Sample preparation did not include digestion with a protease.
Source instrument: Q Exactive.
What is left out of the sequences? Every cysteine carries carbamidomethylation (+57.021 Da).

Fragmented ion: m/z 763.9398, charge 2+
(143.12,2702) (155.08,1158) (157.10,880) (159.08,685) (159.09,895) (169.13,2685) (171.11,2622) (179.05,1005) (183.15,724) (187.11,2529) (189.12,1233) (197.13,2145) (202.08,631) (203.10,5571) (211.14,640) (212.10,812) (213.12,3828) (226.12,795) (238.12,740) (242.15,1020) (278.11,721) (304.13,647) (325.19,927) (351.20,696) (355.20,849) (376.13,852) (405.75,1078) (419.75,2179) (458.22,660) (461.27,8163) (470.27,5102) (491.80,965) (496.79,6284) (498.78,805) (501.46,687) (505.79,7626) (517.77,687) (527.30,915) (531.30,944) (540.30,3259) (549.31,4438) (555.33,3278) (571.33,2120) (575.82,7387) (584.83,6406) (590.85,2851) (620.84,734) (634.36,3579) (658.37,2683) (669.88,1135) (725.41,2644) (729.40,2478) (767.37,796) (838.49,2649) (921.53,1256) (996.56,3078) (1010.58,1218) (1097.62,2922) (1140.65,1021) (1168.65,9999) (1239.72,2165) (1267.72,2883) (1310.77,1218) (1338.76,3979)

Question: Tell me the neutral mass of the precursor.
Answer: M = (m/z − 1.00728) × 2 = 1525.865 Da.

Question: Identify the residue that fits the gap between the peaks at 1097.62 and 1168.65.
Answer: The separation is 71.03, consistent with alanine (A) at residue mass 71.04.

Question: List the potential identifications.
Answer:
#1 ASPVFRAPGLTAVAVA, very strong, 99%

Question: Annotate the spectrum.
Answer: b12 = 1168.65, b12-H2O^2 = 575.82, b12^2 = 584.83, b11^2 = 549.31, b14 = 1338.76, b13^2 = 634.36, b11-H2O^2 = 540.30, b10 = 996.56, b11 = 1097.62, b13 = 1267.72, b6 = 658.37, y2-H2O = 171.11, b7 = 729.40, a13 = 1239.72, PVFRA internal = 571.33, y2 = 189.12, b14^2 = 669.88, a12 = 1140.65, y3-H2O = 242.15, b4 = 355.20, b10^2 = 498.78, APG internal = 226.12, b3-H2O = 238.12, b2 = 159.08

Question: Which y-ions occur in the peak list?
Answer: y2.

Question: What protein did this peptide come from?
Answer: Plexin-D1 (Plxnd1, Q3UH93, Mus musculus), residues 464 to 479.

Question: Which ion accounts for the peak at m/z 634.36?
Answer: The signal at m/z 634.36 is annotated b13^2: the first 13 residues (ASPVFRAPGLTAV), charge 2+.

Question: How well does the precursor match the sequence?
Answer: The deviation from the calculated m/z of 763.9381 is +2.2 ppm.